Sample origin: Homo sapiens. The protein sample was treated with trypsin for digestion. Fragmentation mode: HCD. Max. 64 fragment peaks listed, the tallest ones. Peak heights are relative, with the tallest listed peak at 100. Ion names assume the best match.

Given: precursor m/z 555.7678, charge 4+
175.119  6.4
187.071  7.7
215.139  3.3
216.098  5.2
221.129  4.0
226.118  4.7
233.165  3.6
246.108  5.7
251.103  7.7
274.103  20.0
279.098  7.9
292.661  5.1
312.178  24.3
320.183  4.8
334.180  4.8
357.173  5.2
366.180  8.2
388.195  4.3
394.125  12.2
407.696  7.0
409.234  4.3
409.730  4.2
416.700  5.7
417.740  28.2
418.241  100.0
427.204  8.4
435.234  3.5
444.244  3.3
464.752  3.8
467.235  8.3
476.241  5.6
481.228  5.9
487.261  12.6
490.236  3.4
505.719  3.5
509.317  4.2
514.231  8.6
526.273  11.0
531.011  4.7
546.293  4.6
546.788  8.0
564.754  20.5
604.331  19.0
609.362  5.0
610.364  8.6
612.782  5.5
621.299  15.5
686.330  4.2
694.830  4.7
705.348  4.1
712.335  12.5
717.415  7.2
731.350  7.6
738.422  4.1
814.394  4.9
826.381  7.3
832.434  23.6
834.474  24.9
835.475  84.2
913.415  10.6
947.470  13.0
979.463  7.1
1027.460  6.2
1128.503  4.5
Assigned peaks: y1 175.119, b6(2+) 292.661, y2 312.178, b7-H2O(2+) 357.173, b7(2+) 366.180, b4 388.195, b8-H2O(2+) 407.696, b8(2+) 416.700, y3 427.204, b9-H2O(2+) 481.228, b5 487.261, b9(2+) 490.236, y9-NH3(2+) 505.719, y9(2+) 514.231, y4 526.273, y10(2+) 564.754, y11-NH3(2+) 612.782, y11(2+) 621.299, y12(2+) 694.830, y6 712.335, b7 731.350, b8-H2O 814.394, y7 826.381, y8 913.415, b9 979.463, y9 1027.460, y10 1128.503
Putative peptide: SGSRVPM[+15.9949]TFITNSNGEVDHR, confident, 99%
Chemical formula: C91H146N30O33S; Theoretical neutral mass: 2219.0389 Da; Mass error: +1.4 ppm; Explained intensity: 32%; Bond coverage: 15 of 19; Protein match: Zinc finger protein 281 (ZNF281, Q9Y2X9); Residues: 841-860; Taxon: Homo sapiens; Observed mass: 2219.042 Da; Order not fixed by the main ion series: S1-R4, G15-E16